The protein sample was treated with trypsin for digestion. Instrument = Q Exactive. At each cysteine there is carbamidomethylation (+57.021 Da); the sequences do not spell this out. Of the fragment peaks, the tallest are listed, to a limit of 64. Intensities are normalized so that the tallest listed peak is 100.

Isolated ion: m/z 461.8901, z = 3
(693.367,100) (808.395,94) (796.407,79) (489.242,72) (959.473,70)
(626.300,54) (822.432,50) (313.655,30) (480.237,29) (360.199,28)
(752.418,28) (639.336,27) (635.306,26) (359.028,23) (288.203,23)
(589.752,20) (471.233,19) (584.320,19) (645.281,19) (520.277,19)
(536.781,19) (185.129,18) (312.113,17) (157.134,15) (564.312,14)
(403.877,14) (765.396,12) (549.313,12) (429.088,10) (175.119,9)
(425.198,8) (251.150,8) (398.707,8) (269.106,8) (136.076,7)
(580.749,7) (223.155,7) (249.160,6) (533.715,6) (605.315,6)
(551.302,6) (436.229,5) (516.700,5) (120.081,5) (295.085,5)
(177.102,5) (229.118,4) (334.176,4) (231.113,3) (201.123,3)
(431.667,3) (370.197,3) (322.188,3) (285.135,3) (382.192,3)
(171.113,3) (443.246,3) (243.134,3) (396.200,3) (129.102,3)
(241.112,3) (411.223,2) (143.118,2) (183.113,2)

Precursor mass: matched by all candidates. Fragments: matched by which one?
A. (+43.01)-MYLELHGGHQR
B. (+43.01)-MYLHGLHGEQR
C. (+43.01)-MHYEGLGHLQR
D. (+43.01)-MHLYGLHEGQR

It is D, (+43.01)-MHLYGLHEGQR. b and y ions matched: 2 for A, 9 for B, 4 for C and 15 for D.

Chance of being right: 90%
Annotation:
m/z 175.119: y1
m/z 360.199: y3
m/z 489.242: y4
m/z 626.300: y5
m/z 313.655: y5++
m/z 370.197: y6++
m/z 796.407: y7
m/z 398.707: y7++
m/z 959.473: y8
m/z 480.237: y8++
m/z 536.781: y9++
m/z 605.315: y10++
m/z 403.877: y10+++
m/z 312.113: b2
m/z 425.198: b3
m/z 645.281: b5
m/z 471.233: y4-H2O
m/z 143.118: int. GL-CO
m/z 171.113: int. GL
m/z 223.155: int. HL-CO
m/z 251.150: int. HL
m/z 334.176: int. LYG
m/z 136.076: imm(Y)